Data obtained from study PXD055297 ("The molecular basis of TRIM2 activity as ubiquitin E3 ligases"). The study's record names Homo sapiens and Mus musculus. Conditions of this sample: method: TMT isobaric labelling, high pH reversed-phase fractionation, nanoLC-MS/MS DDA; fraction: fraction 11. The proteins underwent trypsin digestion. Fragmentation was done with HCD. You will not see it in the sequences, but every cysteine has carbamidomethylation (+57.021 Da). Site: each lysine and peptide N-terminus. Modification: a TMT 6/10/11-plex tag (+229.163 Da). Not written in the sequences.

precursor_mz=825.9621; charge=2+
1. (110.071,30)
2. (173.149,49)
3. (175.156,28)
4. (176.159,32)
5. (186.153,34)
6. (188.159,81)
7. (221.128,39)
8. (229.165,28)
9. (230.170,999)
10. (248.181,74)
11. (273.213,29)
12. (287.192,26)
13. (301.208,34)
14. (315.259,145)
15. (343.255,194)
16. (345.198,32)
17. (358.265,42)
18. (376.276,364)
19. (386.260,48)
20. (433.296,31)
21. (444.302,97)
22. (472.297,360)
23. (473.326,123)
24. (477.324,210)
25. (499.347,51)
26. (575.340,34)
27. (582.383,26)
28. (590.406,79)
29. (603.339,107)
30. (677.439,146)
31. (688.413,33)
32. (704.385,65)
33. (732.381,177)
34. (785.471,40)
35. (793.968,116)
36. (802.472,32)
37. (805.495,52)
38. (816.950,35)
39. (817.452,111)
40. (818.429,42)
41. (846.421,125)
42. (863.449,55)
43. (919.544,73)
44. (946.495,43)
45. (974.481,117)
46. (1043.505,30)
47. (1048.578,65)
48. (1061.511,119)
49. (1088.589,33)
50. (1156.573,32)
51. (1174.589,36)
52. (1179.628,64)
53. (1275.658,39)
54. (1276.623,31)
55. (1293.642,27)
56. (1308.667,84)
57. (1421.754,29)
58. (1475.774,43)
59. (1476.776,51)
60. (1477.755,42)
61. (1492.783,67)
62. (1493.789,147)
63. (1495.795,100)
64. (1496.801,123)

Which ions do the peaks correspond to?
376.276,y1
477.324,y2
590.406,y3
677.439,y4
805.495,y5
919.544,y6
1048.578,y7
1179.628,y8
1308.667,y9
343.255,b1
472.297,b2
603.339,b3
732.381,b4
846.421,b5
974.481,b6
1061.511,b7
1174.589,b8
1275.658,b9
358.265,y1-18
1043.505,b7-18
1156.573,b8-18
315.259,a1
444.302,a2
575.340,a3
704.385,a4
818.429,a5
816.950,precursor-18^2
817.452,precursor-17^2
230.170,whole tag

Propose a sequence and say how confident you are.
LEMENQSLTK (99%)